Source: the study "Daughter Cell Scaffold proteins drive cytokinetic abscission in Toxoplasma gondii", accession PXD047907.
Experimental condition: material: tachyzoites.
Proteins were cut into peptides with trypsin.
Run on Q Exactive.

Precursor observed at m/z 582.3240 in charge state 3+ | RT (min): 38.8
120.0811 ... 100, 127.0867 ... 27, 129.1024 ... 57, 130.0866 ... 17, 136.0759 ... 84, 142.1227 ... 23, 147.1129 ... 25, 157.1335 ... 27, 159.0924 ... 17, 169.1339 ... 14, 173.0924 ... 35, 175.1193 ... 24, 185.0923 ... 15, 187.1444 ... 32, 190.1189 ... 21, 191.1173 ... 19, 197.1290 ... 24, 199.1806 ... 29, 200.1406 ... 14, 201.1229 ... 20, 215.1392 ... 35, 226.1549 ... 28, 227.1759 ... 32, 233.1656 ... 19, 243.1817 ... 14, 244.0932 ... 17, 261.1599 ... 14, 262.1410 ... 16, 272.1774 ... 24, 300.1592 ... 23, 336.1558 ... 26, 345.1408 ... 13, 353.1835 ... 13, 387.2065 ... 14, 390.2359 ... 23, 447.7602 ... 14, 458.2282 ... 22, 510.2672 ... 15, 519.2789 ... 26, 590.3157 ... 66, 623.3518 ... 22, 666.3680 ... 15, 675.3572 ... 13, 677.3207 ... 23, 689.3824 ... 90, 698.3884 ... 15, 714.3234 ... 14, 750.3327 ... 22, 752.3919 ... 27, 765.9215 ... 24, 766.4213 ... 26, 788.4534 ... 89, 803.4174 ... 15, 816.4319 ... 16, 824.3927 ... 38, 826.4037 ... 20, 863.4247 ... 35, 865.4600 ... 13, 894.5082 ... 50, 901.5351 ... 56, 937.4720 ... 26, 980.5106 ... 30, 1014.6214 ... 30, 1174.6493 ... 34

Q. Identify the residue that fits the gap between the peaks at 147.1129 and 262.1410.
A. Between the peaks lies a gap of 115.0281, matching aspartate (D), for which the residue mass is 115.0269.

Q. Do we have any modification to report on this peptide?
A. Yes. Modification(s): carbamidomethylation on C6.

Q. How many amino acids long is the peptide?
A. Peptide length = 15 residues.

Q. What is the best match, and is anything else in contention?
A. LTENLC[+57.0215]LLVVAEKDK [99%]

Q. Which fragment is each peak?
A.
689.3824  y6
788.4534  y7
590.3157  y5
129.1024  y1-18
901.5351  y8
215.1392  b2
1174.6493  y10
187.1444  a2
1014.6214  y9
766.4213  y13^2 M+1
519.2789  y4
147.1129  y1
765.9215  y13^2
197.1290  b2-18
390.2359  y3
458.2282  b4
826.4037  b7-18
130.0866  y1-17
816.4319  y14^2
262.1410  y2
714.3234  b6-17
387.2065  int LC[+57.0215]L
345.1408  int TEN